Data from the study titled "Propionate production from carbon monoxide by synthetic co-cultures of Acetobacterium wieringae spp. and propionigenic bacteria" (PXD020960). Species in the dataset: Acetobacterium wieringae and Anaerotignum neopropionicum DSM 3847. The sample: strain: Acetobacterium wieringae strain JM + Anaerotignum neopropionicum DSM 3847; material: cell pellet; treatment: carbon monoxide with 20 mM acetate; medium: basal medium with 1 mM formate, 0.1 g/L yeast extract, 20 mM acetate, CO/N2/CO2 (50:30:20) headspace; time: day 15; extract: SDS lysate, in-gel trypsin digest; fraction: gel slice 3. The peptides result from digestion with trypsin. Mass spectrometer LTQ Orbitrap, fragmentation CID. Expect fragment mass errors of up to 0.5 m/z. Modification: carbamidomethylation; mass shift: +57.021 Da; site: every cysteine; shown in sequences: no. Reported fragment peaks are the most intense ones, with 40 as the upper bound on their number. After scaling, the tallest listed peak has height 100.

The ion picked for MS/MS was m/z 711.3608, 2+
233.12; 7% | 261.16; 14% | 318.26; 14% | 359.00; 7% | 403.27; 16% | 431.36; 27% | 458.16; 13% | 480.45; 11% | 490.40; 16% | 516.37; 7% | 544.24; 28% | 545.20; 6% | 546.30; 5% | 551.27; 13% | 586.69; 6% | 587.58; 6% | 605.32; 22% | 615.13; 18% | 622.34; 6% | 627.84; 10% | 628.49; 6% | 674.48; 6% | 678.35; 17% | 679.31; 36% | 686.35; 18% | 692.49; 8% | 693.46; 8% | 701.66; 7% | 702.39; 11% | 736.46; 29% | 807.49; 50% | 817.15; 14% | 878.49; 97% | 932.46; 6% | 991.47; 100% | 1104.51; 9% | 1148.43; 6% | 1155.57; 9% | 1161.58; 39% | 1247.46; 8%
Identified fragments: y3 403.27, y4 490.40, y5 605.32, y6 736.46, y7 807.49, y8 878.49, y9 991.47, y10 1104.51, y11 1161.58, b2 261.16, b3 318.26, b4 431.36, b5 544.24, b6 615.13, b7 686.35, b9 932.46, b11 1148.43, b12 1247.46, a2 233.12, a5 516.37, precursor-H2O^2+ 702.39, b5 13C 545.20
Matches: {"M[+15.9949]IGIIAAMDSEVR": "very strong, 99%"}
Error: +1.1 ppm; Share of listed intensity explained: 74%; Bonds covered: 11 of 12; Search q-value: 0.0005; Neutral mass: 1420.707 Da